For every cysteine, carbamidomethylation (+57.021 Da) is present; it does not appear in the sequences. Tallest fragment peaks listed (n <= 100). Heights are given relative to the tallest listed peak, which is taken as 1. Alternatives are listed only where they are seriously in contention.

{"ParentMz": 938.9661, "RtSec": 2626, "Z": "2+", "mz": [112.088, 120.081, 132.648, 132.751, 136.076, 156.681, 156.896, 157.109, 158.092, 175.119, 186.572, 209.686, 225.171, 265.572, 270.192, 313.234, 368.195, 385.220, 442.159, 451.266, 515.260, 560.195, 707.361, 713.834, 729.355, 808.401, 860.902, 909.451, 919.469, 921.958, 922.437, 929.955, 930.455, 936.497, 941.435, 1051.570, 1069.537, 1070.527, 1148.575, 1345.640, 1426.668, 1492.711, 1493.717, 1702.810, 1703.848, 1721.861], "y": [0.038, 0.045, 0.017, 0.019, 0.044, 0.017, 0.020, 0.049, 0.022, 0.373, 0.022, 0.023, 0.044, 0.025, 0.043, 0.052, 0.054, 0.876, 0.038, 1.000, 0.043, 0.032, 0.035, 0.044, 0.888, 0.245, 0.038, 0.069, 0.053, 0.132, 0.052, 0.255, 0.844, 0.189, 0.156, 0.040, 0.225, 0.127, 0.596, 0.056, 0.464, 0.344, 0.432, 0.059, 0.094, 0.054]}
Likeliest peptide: RLDFFEKPDYDYLR [almost certain, 99%]
PTMs: none; Chemical formula: C88H125N21O25; Calculated monoisotopic mass: 1875.9155 Da; Precursor error: +1.1 ppm; Share of listed intensity explained: 89%
Fragment matches:
175.119,y1
451.266,y3
729.355,y5
941.435,y7
1069.537,y8
1345.640,y10
1492.711,y11
270.192,b2
385.220,b3
808.401,b6
936.497,b7
1148.575,b9
1426.668,b11
713.834,b11²⁺
1702.810,b13
157.109,y1-H2O
158.092,y1-NH3
368.195,b3-NH3
515.260,b4-NH3
919.469,b7-NH3
929.955,precursor-H2O²⁺
930.455,precursor-NH3²⁺
442.159,int YDY
112.088,imm R-NH3
120.081,imm F
136.076,imm Y
1493.717,y11 isotope

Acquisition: The sample comes from Homo sapiens. Cleaved with trypsin. Fragmentation method: HCD.